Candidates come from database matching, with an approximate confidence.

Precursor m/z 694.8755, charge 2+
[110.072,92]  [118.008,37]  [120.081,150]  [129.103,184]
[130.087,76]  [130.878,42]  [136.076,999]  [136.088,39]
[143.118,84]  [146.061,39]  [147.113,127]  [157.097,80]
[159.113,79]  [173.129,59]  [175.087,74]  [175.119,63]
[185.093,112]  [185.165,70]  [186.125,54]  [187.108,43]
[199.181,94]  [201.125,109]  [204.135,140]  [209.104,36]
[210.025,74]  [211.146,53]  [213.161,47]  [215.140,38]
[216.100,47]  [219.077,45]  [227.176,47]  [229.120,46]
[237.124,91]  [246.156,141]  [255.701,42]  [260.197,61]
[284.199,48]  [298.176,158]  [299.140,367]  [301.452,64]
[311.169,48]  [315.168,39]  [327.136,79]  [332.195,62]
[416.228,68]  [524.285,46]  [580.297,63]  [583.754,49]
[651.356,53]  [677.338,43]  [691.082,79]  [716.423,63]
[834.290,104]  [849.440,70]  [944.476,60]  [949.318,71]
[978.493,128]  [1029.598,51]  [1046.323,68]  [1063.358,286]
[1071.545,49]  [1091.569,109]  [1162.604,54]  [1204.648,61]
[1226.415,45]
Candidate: SPLLEEQFLQGK (prob. 99%)
Modifications: none | Molecular formula: C63H101N15O20 | Calculated monoisotopic mass: 1387.7347 Da | Error: +1.2 ppm | Matched intensity: 29% | Bond coverage: 9 of 11 | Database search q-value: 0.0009 | Protein match: Small ribosomal subunit protein eS8 (rps8, P62247) | Position in protein: 159-170 | Precursor neutral mass: 1387.736 Da | Specificity: one end was not made by the enzyme | Stretches of unproven order: E6-F8
Peak assignments: 120.08: Imm-F; 129.10: y1-H2O; 130.09: y1-NH3; 147.11: y1; 157.10: a2; 185.09: b2; 186.13: y2-H2O; 187.11: y2-NH3; 204.14: y2; 298.18: b3; 315.17: y3-NH3; 332.20: y3; 416.23: y7-H2O++; 651.36: y11++; 849.44: y7; 944.48: b8; 978.49: y8; 1091.57: y9; 1204.65: y10

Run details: The sample was sourced from Danio rerio. The sample: material: gastrointestinal tract. Enzymatic digestion was performed using trypsin. Acquired on Q Exactive HF with HCD.